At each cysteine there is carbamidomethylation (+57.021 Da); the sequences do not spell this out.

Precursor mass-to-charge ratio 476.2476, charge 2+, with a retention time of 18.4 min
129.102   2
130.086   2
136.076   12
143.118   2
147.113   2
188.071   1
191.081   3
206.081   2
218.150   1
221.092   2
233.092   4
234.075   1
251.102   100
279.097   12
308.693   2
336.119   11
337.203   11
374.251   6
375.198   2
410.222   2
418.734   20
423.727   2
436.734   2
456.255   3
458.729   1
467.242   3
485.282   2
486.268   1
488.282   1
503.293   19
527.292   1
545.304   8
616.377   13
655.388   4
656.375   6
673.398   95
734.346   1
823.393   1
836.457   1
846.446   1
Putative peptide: DYGLERAK
How sure: 99%
Modified residues: none
Elemental formula: C41H66N12O14
Error: -1.6 ppm
Measured neutral mass: 950.481 Da
Residues the ladder does not order: none
Annotation:
* 147.113 = y1
* 218.150 = y2
* 374.251 = y3
* 503.293 = y4
* 616.377 = y5
* 308.693 = y5^2+
* 673.398 = y6
* 337.203 = y6^2+
* 836.457 = y7
* 418.734 = y7^2+
* 279.097 = b2
* 336.119 = b3
* 734.346 = b6
* 129.102 = y1-H2O
* 130.086 = y1-NH3
* 485.282 = y4-H2O
* 486.268 = y4-NH3
* 655.388 = y6-H2O
* 656.375 = y6-NH3
* 410.222 = y7-NH3^2+
* 251.102 = a2
* 467.242 = precursor-H2O^2+
* 221.092 = internal-YG
* 456.255 = internal-GLER
* 136.076 = immonium Y

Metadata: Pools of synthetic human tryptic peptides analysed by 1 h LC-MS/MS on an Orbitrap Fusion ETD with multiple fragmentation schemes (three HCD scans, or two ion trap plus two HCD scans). Sample conditions: run type: standard. Precursor fragmentation: HCD. Material: synthetic peptides.